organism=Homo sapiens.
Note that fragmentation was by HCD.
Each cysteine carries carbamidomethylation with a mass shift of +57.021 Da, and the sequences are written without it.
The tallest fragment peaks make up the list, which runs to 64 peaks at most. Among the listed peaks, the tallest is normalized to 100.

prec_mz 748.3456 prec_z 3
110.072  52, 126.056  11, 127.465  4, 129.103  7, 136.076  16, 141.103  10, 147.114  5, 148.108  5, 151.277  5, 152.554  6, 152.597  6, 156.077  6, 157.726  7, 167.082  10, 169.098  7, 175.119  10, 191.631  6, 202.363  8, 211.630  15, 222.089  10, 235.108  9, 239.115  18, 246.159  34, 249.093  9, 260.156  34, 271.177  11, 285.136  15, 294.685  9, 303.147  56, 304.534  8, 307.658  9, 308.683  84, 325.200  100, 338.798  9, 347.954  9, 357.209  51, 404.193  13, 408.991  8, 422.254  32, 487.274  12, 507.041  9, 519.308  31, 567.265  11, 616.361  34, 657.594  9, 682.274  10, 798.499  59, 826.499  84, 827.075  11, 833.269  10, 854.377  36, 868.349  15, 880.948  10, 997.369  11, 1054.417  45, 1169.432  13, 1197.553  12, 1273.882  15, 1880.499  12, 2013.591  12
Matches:
* PARPPPPIM[Oxidation]TDGEDADYTHF (0.99)
Formula: C99H143N25O33S
Share of listed intensity explained: 69%
Cleavages seen: 14 of 19
Protein match: Coiled-coil domain-containing protein 50 (CCDC50, Q8IVM0)
Annotation: y2 = 303.147, y3 = 404.193, y4 = 567.265, y7 = 868.349, y9 = 1054.417, y10 = 1169.432, b2 = 169.098, b3 = 325.200, b4 = 422.254, b4^2+ = 211.630, b5 = 519.308, b5^2+ = 260.156, b6 = 616.361, b6^2+ = 308.683, b7^2+ = 357.209, b8 = 826.499, b9^2+ = 487.274, y2-18 = 285.136, a2 = 141.103, a8 = 798.499, int TH = 239.115, int M[Oxidation]T = 249.093, immonium H = 110.072, immonium Y = 136.076